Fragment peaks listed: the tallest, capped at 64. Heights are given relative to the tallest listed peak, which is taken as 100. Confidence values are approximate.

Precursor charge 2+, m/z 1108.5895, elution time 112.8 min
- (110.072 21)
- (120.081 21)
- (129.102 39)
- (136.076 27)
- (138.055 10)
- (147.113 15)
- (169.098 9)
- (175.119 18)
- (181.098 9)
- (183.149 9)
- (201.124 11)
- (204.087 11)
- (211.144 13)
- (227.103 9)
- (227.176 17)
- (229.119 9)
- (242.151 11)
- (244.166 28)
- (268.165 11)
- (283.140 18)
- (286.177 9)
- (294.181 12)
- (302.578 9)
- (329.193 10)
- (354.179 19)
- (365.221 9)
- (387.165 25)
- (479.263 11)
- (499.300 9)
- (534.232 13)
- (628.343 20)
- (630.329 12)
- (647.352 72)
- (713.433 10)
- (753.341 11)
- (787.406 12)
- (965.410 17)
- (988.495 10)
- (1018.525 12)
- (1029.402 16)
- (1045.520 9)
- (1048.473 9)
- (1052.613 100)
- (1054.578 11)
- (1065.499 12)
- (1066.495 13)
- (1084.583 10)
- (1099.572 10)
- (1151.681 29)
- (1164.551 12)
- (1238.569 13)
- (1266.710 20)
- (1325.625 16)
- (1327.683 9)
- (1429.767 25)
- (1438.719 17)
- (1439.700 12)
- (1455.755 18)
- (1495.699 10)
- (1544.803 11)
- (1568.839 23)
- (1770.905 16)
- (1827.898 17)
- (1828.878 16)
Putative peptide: KIFGPEDYDVPLETLGLGPR (99%)
Elemental formula: C102H158N24O31 | Calculated monoisotopic mass: 2215.1525 Da | Error: +5.4 ppm | Share of listed intensity explained: 37% | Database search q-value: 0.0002
Interpreted peaks:
- (110.072 21) [?]
- (120.081 21) [immonium F]
- (129.102 39) [?]
- (136.076 27) [immonium Y]
- (138.055 10) [?]
- (147.113 15) [?]
- (169.098 9) [?]
- (175.119 18) [y1]
- (181.098 9) [?]
- (183.149 9) [?]
- (201.124 11) [?]
- (204.087 11) [?]
- (211.144 13) [?]
- (227.103 9) [?]
- (227.176 17) [?]
- (229.119 9) [?]
- (242.151 11) [?]
- (244.166 28) [?]
- (268.165 11) [int LGP]
- (283.140 18) [?]
- (286.177 9) [?]
- (294.181 12) [?]
- (302.578 9) [?]
- (329.193 10) [y3]
- (354.179 19) [?]
- (365.221 9) [?]
- (387.165 25) [?]
- (479.263 11) [?]
- (499.300 9) [y5]
- (534.232 13) [?]
- (628.343 20) [?]
- (630.329 12) [?]
- (647.352 72) [?]
- (713.433 10) [y7]
- (753.341 11) [?]
- (787.406 12) [b7]
- (965.410 17) [?]
- (988.495 10) [?]
- (1018.525 12) [?]
- (1029.402 16) [?]
- (1045.520 9) [?]
- (1048.473 9) [b9-NH3]
- (1052.613 100) [y10]
- (1054.578 11) [?]
- (1065.499 12) [b9]
- (1066.495 13) [b9 isotope]
- (1084.583 10) [?]
- (1099.572 10) [prec-H2O++]
- (1151.681 29) [y11]
- (1164.551 12) [b10]
- (1238.569 13) [?]
- (1266.710 20) [y12]
- (1325.625 16) [?]
- (1327.683 9) [?]
- (1429.767 25) [y13]
- (1438.719 17) [?]
- (1439.700 12) [?]
- (1455.755 18) [?]
- (1495.699 10) [?]
- (1544.803 11) [y14]
- (1568.839 23) [?]
- (1770.905 16) [y16]
- (1827.898 17) [y17]
- (1828.878 16) [?]

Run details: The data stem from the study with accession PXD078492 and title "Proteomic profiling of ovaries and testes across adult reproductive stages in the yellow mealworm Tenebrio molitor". The origin of the sample is Tenebrio molitor. Sample details: material: ovary; time: 1 days post-eclosion. The digestion used trypsin. These are HCD spectra acquired on Q Exactive HF.